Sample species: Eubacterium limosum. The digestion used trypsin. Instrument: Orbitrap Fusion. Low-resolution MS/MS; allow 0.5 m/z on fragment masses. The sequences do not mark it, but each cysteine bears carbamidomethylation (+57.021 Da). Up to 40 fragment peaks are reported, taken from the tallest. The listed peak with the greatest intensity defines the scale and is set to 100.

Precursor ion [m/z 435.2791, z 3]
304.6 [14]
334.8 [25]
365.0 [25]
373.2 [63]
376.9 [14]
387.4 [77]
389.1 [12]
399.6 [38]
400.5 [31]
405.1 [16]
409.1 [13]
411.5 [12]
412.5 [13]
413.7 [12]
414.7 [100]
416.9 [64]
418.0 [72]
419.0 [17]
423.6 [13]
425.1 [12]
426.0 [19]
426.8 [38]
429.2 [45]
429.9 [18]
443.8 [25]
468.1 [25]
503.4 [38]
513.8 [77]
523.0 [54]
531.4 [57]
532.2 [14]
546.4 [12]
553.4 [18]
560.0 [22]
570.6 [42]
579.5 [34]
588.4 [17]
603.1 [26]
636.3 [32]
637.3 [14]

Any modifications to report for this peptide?
No, none to report.

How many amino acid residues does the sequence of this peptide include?
12 amino acid residues.

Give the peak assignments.
m/z 418.0: y4
m/z 531.4: y5 +L
m/z 334.8: y6 2+ +H
m/z 468.1: y9 2+ +PGI
m/z 546.4: y10 2+ +R
m/z 603.1: y11 2+ +L
m/z 636.3: b6
m/z 387.4: b7 2+ +H
m/z 443.8: b8 2+ +L
m/z 579.5: b11 2+ +GTL
m/z 523.0: b10 2+ or b5
m/z 429.2: precursor-H2O 3+
m/z 419.0: y4 iso1
m/z 532.2: y5 iso1
m/z 637.3: b6 iso1

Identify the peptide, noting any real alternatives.
VLRPGIHLGTLK
Match confidence: near certain, 99%

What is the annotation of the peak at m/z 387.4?
The peak at m/z 387.4 belongs to b7 2+, i.e. the first 7 residues (VLRPGIH), charge 2+.